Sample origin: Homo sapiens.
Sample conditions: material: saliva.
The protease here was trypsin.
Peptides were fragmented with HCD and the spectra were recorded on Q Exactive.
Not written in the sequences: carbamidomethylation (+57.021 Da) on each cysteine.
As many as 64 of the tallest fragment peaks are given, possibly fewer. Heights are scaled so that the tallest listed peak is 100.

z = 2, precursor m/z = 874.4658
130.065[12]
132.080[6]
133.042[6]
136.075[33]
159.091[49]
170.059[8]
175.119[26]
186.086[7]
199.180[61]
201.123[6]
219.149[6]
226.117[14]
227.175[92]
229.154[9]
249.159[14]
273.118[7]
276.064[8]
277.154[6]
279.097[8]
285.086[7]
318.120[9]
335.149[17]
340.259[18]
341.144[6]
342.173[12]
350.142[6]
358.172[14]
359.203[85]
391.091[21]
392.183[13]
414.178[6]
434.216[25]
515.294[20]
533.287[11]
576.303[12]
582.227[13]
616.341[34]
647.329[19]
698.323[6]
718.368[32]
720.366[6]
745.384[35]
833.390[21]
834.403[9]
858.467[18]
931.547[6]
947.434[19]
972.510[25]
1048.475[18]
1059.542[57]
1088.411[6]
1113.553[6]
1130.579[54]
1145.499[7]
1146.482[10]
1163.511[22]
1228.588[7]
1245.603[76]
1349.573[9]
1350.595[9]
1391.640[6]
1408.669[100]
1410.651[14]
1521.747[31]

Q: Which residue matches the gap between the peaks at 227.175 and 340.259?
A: Taking the difference yields 113.084, in agreement with leucine or isoleucine (L/I), residue mass 113.084.

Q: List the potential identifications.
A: LLIYDASNLETGVPSR
Assignment confidence: 0.99
Lower-ranked matches: none

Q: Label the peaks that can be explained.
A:
175.119 → y(1)
359.203 → y(3)
515.294 → y(5)
616.341 → y(6)
745.384 → y(7)
858.467 → y(8)
972.510 → y(9)
1059.542 → y(10)
1130.579 → y(11)
1245.603 → y(12)
1408.669 → y(13)
1521.747 → y(14)
227.175 → b(2)
340.259 → b(3)
342.173 → y(3)-NH3
1113.553 → y(11)-NH3
1228.588 → y(12)-NH3
1391.640 → y(13)-NH3
199.180 → a(2)
249.159 → int(IY-CO)
273.118 → int(ASN)
277.154 → int(IY)
279.097 → int(YD)
392.183 → int(IYD)
136.075 → Imm-Y

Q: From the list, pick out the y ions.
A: y1, y3, y5, y6, y7, y8, y9, y10, y11, y12, y13 and y14.

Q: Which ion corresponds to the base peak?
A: m/z 1408.669 corresponds to y(13), i.e. the last 13 residues (YDASNLETGVPSR), charge 1+.

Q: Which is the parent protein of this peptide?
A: Immunoglobulin kappa variable 1-33 (IGKV1-33, P01594), residues 68 to 83.

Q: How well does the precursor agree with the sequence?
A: +1.0 ppm, based on a calculated m/z of 874.4649.